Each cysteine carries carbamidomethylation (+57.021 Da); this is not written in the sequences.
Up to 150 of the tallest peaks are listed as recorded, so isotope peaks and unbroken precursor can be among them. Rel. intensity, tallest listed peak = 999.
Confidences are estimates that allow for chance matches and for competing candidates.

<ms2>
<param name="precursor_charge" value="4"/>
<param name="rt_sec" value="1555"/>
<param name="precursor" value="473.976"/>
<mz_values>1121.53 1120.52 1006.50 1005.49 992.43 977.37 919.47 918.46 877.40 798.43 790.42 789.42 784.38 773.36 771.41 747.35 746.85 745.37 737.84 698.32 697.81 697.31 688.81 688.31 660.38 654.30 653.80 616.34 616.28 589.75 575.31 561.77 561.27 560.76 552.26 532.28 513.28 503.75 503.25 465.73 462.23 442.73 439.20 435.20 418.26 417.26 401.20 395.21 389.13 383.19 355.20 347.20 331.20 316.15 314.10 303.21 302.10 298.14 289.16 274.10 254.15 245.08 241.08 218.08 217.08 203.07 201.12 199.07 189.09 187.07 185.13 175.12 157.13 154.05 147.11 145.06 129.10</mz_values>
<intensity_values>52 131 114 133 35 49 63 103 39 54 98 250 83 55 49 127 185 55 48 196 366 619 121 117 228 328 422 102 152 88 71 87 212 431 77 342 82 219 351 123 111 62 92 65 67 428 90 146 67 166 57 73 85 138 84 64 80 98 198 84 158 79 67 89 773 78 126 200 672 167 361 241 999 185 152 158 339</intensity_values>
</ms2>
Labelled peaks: [(147.11, "y1"), (303.21, "y2"), (417.26, "y3"), (532.28, "y4"), (660.38, "y5"), (789.42, "y6"), (395.21, "y6++"), (918.46, "y7"), (1005.49, "y8"), (503.25, "y8++"), (1120.52, "y9"), (560.76, "y9++"), (653.80, "y11++"), (697.31, "y12++"), (746.85, "y13++"), (185.13, "b2"), (401.20, "b4"), (129.10, "y1-H2O"), (771.41, "y6-H2O"), (552.26, "y9-NH3++"), (616.28, "y10-H2O++"), (688.31, "y12-H2O++"), (688.81, "y12-NH3++"), (737.84, "y13-H2O++"), (254.15, "b3-H2O"), (383.19, "b4-H2O"), (157.13, "a2"), (145.06, "int. SG"), (187.07, "int. GE"), (189.09, "int. SE-CO"), (199.07, "int. SE-H2O"), (201.12, "int. LS"), (203.07, "int. DS"), (217.08, "int. SE"), (245.08, "int. ED"), (274.10, "int. SGE"), (298.14, "int. SEV-H2O"), (302.10, "int. GED"), (316.15, "int. SEV"), (389.13, "int. SGED"), (218.08, "int. SE isotope"), (418.26, "y3 isotope"), (503.75, "y8++ isotope"), (561.27, "y9++ isotope"), (561.77, "y9++ 2nd isotope"), (654.30, "y11++ isotope"), (697.81, "y12++ isotope"), (698.32, "y12++ 2nd isotope"), (747.35, "y13++ isotope"), (790.42, "y6 isotope"), (919.47, "y7 isotope"), (1006.50, "y8 isotope"), (1121.53, "y9 isotope")]
Top hit: ALSEVSGEDSEEKDNRK
Confidence: 99%
Alternative assignments: none
Modifications: none; Chemical formula: C75H125N23O34; Calculated mass: 1891.8759 Da; Explained intensity: 84%; Residues whose order the peaks leave open: A1-L2, S3-E4, G7-E8

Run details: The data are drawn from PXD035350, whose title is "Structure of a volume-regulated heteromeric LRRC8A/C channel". Organisms in this study: Homo sapiens and Mus musculus. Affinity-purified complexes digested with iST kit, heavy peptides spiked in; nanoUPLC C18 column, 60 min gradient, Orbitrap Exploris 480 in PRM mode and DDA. Digestion of the proteins employed trypsin. Acquisition was done on Orbitrap Exploris 480.